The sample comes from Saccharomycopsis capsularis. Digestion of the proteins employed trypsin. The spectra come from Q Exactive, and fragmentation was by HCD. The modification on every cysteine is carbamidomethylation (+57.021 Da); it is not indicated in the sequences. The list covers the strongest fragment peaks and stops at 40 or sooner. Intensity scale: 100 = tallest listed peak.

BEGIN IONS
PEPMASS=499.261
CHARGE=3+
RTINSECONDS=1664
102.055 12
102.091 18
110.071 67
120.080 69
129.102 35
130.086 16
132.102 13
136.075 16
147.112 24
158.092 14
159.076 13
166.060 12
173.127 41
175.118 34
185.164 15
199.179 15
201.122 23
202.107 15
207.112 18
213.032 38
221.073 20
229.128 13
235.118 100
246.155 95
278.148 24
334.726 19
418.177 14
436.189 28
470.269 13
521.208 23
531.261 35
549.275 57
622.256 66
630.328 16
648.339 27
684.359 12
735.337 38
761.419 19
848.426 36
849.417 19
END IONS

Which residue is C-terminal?
R (arginine).

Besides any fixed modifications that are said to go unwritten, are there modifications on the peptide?
No modifications to list.

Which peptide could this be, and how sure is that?
HPSNIVLLTCDAR
Confidence: near certain, 99%

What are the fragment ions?
b2+ 235.118 | y2+ 246.155 | Imm-H 110.071 | y5+ 622.256 | b5+ 549.275 | y6+ 735.337 | y7+ 848.426 | b5-H2O+ 531.261 | y1+ 175.118 | b4+ 436.189 | b6+ 648.339 | y4+ 521.208 | b7+ 761.419 | b6-H2O+ 630.328 | y1-NH3+ 158.092 | b4-H2O+ 418.177 | y2-NH3+ 229.128

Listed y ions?
y1, y2, y4, y5, y6 and y7.